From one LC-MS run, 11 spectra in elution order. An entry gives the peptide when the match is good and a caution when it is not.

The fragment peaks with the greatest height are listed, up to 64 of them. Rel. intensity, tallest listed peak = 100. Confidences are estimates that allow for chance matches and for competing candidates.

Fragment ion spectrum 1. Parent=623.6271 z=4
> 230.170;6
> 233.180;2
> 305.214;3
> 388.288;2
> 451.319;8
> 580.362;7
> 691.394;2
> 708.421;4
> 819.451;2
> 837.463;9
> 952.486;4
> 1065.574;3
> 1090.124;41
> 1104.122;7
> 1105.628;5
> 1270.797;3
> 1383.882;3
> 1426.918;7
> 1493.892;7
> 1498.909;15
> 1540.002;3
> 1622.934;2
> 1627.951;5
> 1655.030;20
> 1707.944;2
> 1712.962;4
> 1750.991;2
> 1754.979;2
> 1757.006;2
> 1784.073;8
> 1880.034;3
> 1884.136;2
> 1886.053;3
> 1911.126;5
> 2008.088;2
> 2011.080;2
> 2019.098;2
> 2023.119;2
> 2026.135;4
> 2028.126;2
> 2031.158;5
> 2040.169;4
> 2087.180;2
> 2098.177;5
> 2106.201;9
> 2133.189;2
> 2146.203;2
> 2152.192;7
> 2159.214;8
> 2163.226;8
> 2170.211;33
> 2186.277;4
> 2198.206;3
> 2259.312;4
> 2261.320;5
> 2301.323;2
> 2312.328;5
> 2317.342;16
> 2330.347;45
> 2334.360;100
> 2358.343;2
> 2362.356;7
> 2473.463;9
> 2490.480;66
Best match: [+304.2071]-K[+304.2071]K[+304.2071]QELDEQEK[+304.2071], strong, 90%
Marked peaks:
305.214	cleaved tag
451.319	y1
580.362	y2
691.394	y3-NH3
708.421	y3
819.451	y4-H2O
837.463	y4
952.486	y5
1065.574	y6
1426.918	b4
1540.002	b5
1655.030	b6
1754.979	y9
1784.073	b7

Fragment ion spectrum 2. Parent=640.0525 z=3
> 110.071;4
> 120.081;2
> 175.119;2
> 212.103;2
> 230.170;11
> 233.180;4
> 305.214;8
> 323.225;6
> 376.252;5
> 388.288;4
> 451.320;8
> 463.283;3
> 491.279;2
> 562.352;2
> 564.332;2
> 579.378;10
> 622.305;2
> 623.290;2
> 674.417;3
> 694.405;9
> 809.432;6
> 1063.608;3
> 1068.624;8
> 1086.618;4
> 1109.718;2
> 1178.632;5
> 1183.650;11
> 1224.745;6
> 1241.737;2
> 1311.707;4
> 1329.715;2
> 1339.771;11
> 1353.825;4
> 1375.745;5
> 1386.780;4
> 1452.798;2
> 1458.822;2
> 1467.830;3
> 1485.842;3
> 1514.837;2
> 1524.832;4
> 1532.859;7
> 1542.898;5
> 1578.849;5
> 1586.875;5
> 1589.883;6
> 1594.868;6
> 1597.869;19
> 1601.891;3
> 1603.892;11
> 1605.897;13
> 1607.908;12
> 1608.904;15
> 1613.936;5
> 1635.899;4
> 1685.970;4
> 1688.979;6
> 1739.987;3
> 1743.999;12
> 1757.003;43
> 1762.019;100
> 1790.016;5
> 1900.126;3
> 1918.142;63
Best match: [+304.2071]-ASTLK[+304.2071]DDQK[+304.2071], strong, 90%
Marked peaks:
305.214	cleaved tag
376.252	b1
451.320	y1
463.283	b2
562.352	y2-NH3
564.332	b3
579.378	y2
694.405	y3
809.432	y4
1109.718	b5
1224.745	b6
1241.737	y5
1339.771	b7
1467.830	b8
1542.898	y8
1918.142	precursor

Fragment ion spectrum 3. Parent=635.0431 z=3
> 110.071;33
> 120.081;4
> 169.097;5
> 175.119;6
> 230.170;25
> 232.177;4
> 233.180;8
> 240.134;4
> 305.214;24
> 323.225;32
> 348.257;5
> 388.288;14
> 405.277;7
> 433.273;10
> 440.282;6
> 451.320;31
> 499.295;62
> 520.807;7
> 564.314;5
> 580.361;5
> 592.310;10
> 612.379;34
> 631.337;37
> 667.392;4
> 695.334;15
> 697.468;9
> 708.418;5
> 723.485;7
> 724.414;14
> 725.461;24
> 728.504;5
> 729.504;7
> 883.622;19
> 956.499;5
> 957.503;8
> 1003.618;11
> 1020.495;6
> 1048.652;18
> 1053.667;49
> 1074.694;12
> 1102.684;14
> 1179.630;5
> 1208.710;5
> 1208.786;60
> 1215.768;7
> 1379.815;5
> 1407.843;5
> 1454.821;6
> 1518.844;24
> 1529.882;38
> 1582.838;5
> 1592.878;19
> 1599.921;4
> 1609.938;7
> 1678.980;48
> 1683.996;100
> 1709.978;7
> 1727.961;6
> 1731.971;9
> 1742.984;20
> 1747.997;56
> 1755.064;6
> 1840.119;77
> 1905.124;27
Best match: [+304.2071]-QM[+15.9949]DPLDK[+304.2071]K[+304.2071], strong, 90%
Marked peaks:
305.214	cleaved tag
405.277	a1
433.273	b1
451.320	y1
631.337	b3-CH4SO
695.334	b3
883.622	y2
956.499	b6-CH4SO
1020.495	b6
1208.786	y5

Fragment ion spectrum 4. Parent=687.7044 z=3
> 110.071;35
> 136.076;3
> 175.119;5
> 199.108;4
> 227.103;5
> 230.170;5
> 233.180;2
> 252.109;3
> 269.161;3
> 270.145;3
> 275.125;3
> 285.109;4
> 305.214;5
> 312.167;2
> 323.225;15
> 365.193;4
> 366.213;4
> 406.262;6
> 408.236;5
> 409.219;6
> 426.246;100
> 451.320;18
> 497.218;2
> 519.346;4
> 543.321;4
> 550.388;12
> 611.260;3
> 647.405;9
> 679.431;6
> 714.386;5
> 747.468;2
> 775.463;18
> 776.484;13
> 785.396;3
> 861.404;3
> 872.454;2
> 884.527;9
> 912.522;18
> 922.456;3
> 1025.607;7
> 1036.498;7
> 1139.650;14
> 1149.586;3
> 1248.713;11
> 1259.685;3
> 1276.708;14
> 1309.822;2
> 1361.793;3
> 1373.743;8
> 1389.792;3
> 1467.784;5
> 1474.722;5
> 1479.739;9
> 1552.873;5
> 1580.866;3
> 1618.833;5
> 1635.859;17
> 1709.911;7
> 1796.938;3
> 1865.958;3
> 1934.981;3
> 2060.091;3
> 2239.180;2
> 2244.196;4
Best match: [+304.2071]-TLQQHINHIMDPPGR, very strong, 99%
Marked peaks:
110.071	immonium H
175.119	y1
252.109	int. NH
305.214	cleaved tag
312.167	y3-NH3
365.193	int. HIN
406.262	b1
408.236	y4-H2O
409.219	y4-NH3
426.246	y4
497.218	int. HIMD
519.346	b2
647.405	b3
747.468	a4
775.463	b4
785.396	y7
884.527	a5
912.522	b5
922.456	y8
1025.607	b6
1036.498	y9
1139.650	b7
1149.586	y10
1248.713	a8
1259.685	b8-NH3
1276.708	b8
1361.793	a9
1389.792	b9
1618.833	b11-NH3
1635.859	b11

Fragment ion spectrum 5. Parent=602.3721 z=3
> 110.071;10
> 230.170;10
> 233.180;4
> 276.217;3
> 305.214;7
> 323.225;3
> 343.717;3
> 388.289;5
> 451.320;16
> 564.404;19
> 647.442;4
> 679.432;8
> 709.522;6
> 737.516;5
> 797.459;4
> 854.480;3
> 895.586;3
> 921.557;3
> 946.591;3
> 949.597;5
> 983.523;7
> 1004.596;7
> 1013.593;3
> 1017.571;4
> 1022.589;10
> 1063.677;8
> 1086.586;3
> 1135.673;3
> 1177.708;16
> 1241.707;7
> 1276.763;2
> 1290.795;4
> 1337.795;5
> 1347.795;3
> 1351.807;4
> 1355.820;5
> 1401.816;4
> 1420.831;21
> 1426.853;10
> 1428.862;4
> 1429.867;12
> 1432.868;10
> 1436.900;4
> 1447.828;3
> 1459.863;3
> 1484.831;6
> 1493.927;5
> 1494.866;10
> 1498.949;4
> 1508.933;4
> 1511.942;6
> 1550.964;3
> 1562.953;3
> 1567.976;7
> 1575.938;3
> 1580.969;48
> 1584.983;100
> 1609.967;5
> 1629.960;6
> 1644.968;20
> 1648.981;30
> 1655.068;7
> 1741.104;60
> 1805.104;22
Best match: [+304.2071]-K[+304.2071]M[+15.9949]EIDLK[+304.2071], strong, 90%
Marked peaks:
305.214	cleaved tag
451.320	y1
564.404	y2
679.432	y3
709.522	a1
737.516	b1
921.557	y5
949.597	b3-CH4SO
1004.596	y6-CH4SO
1013.593	b3
1177.708	b5-CH4SO
1241.707	b5
1290.795	b6-CH4SO
1805.104	precursor

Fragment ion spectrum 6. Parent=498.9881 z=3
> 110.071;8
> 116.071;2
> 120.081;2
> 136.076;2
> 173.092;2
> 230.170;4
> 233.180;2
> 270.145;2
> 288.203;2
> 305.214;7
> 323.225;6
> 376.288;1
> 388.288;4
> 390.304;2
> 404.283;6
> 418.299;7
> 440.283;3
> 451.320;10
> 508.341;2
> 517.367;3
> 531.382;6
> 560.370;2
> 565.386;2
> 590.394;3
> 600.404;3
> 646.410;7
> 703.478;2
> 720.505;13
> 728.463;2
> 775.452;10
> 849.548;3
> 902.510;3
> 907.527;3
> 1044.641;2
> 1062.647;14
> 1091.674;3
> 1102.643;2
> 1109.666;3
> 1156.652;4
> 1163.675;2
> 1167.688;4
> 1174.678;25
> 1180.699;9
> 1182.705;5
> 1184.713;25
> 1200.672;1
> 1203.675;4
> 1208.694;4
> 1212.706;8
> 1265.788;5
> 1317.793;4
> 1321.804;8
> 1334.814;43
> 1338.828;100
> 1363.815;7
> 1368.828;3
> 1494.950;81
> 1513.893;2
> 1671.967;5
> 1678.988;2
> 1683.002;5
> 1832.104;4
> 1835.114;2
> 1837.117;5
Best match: [+304.2071]-VLEELRK[+304.2071], moderate, 80% / [+304.2071]-VIEELRK[+304.2071], very weak, 10%
These differ only by I and L, which have the same mass.
Marked peaks, assuming the first:
305.214	cleaved tag
376.288	a1
404.283	b1
451.320	y1
517.367	b2
590.394	y2-NH3
646.410	b3
703.478	y3-NH3
720.505	y3
775.452	b4
849.548	y4
1044.641	b6
1091.674	y6
1494.950	precursor

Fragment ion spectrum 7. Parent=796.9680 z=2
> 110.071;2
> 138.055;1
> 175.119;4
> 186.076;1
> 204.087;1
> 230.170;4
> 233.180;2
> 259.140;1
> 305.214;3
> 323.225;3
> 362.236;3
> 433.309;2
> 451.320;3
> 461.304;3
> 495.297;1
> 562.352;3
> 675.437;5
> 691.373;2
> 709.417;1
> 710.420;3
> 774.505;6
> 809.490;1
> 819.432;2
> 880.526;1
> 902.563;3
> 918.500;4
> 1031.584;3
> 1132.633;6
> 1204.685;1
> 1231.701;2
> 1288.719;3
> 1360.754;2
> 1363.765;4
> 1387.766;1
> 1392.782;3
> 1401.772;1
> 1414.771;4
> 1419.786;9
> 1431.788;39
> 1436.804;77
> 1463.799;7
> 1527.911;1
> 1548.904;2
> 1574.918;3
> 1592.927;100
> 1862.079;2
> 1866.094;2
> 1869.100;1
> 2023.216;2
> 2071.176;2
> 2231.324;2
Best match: [+304.2071]-GVTIVQSSQLTR, strong, 90%
Marked peaks:
175.119	y1
259.140	y2-NH3
305.214	cleaved tag
362.236	b1
433.309	a2
461.304	b2
562.352	b3
675.437	b4
691.373	y6
774.505	b5
819.432	y7
902.563	b6
918.500	y8
1031.584	y9
1132.633	y10
1204.685	b9
1231.701	y11
1592.927	precursor

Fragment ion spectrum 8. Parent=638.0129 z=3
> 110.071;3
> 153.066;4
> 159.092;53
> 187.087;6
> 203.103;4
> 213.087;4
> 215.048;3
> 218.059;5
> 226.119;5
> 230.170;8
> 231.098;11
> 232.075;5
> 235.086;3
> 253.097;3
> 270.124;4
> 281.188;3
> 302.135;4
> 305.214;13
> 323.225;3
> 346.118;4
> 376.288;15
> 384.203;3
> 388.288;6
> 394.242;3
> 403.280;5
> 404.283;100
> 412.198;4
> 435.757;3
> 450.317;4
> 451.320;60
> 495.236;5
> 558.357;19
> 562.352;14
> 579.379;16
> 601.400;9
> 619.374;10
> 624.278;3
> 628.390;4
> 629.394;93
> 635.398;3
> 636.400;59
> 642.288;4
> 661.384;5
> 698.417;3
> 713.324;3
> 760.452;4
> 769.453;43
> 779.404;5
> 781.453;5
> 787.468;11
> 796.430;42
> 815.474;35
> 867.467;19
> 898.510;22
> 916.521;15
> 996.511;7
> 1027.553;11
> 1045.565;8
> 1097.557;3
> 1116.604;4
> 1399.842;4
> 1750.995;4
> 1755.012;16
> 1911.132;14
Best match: [+304.2071]-VPGAWTEAC[+57.0215]GQK[+304.2071], very strong, 99%
Marked peaks:
159.092	immonium W
203.103	int. TE-CO
213.087	int. TE-H2O
218.059	int. C[+57.0215]G
226.119	int. PGA
231.098	int. TE
232.075	int. AC[+57.0215]
302.135	int. TEA
305.214	cleaved tag
346.118	int. C[+57.0215]GQ
376.288	a1
404.283	b1
412.198	int. PGAW
451.320	y1
558.357	b3
562.352	y2-NH3
579.379	y2
601.400	a4
619.374	y3-NH3
629.394	b4
636.400	y3
642.288	int. PGAWTE
779.404	y4-NH3
796.430	y4
815.474	b5
867.467	y5
898.510	b6-H2O
916.521	b6
996.511	y6
1027.553	b7-H2O
1045.565	b7
1097.557	y7
1116.604	b8

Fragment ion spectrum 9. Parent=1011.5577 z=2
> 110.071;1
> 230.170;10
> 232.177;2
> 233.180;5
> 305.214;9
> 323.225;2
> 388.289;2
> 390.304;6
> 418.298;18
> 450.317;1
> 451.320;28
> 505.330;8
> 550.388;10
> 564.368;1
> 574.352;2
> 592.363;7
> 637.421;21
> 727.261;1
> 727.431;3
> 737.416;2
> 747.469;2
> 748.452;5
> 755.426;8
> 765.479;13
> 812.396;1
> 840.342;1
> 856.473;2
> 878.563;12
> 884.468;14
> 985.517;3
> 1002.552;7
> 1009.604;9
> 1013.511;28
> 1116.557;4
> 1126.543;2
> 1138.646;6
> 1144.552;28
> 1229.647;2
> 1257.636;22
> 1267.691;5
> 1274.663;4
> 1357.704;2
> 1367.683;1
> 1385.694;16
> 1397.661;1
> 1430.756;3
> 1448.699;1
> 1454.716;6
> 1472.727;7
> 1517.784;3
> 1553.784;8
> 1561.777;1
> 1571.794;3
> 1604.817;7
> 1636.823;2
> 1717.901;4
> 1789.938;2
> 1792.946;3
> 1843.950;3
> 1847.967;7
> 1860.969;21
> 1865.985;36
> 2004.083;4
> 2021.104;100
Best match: [+304.2071]-LSSYEEMLQSVK[+304.2071], very strong, 99%
Marked peaks:
305.214	cleaved tag
390.304	a1
418.298	b1
451.320	y1
505.330	b2
550.388	y2
564.368	a3
574.352	b3-H2O
592.363	b3
637.421	y3
727.431	a4
737.416	b4-H2O
747.469	y4-H2O
748.452	y4-NH3
755.426	b4
765.479	y4
856.473	a5
878.563	y5
884.468	b5
985.517	a6
1002.552	precursor-H2O²⁺
1009.604	y6
1013.511	b6
1116.557	a7
1126.543	b7-H2O
1138.646	y7
1144.552	b7
1229.647	a8
1257.636	b8
1267.691	y8
1357.704	a9
1367.683	b9-H2O
1385.694	b9
1430.756	y9
1454.716	b10-H2O
1472.727	b10
1517.784	y10
1553.784	b11-H2O
1571.794	b11
1604.817	y11

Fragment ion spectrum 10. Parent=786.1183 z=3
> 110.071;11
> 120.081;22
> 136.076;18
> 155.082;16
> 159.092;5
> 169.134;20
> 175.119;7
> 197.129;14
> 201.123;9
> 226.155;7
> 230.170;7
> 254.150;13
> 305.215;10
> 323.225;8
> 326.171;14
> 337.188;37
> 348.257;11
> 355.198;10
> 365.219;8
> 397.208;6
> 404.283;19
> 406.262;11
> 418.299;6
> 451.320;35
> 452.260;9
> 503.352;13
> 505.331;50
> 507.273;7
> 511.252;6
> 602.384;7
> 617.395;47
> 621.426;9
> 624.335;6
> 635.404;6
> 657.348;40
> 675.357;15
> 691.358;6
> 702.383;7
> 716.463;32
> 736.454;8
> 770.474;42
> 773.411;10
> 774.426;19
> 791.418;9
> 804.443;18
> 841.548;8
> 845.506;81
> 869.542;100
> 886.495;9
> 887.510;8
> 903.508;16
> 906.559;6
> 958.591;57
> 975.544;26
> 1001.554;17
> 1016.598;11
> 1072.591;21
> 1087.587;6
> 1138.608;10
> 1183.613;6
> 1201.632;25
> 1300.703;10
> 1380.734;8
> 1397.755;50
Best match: [+304.2071]-VGDQSLAYIAQGLDGLK[+304.2071], strong, 90%
Marked peaks:
136.076	immonium Y
305.215	cleaved tag
404.283	b1
451.320	y1
621.426	y3
736.454	y4
773.411	b5-H2O
791.418	b5
886.495	b6-H2O
906.559	y6
975.544	b7
1016.598	y7-H2O
1138.608	b8

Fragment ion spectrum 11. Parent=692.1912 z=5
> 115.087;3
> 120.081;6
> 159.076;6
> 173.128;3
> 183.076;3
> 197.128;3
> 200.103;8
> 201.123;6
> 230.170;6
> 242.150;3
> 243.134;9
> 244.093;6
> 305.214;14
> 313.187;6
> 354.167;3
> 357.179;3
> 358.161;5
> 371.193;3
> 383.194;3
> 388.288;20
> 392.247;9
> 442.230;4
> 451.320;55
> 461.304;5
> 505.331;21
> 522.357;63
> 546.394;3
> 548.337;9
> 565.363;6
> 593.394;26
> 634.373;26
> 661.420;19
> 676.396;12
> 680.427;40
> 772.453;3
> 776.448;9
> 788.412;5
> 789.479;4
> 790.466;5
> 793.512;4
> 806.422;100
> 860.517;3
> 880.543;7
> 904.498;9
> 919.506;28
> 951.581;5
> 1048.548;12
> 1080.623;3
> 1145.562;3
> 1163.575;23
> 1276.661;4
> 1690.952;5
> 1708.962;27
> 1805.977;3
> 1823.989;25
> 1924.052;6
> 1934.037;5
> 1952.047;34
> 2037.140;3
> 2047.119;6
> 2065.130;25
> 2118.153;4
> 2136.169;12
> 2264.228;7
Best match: [+304.2071]-SLEGDLEDLK[+304.2071]DQIAQLEASLSAAK[+304.2071], very strong, 99%
Marked peaks:
159.076	int. AS
173.128	int. SL-CO
200.103	int. AQ
201.123	int. SL
242.150	int. QI
243.134	int. LE
244.093	int. DQ
305.214	cleaved tag
313.187	int. QIA
357.179	int. DQI
358.161	int. DLE
371.193	int. QLE
392.247	b1
442.230	int. AQLE
451.320	y1
505.331	b2
522.357	y2
546.394	int. LK[+304.2071]
548.337	int. K[+304.2071]D
593.394	y3
634.373	b3
661.420	int. DLK[+304.2071]
676.396	int. K[+304.2071]DQ
680.427	y4
776.448	int. DLK[+304.2071]D
788.412	b5-H2O
789.479	int. LK[+304.2071]DQ
790.466	int. EDLK[+304.2071]
793.512	y5
806.422	b5
880.543	y6
919.506	b6
951.581	y7
1048.548	b7
1080.623	y8
1145.562	b8-H2O
1163.575	b8
1276.661	b9
1690.952	b10-H2O
1708.962	b10
1805.977	b11-H2O
1823.989	b11
1924.052	a12
1934.037	b12-H2O
1952.047	b12
2037.140	a13
2047.119	b13-H2O
2065.130	b13
2118.153	b14-H2O
2136.169	b14
2264.228	b15

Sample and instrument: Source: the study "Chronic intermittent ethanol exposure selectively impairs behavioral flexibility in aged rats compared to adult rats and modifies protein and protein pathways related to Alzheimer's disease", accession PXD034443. The sample was sourced from Rattus norvegicus. Sample conditions: material: hippocampus; time: young adult (8 weeks old at start); tmt mix: ethanol gavage and water gavage rats; fraction: 7. Proteins were cut into peptides with trypsin. The experiment used Q Exactive HF as its mass spectrometer.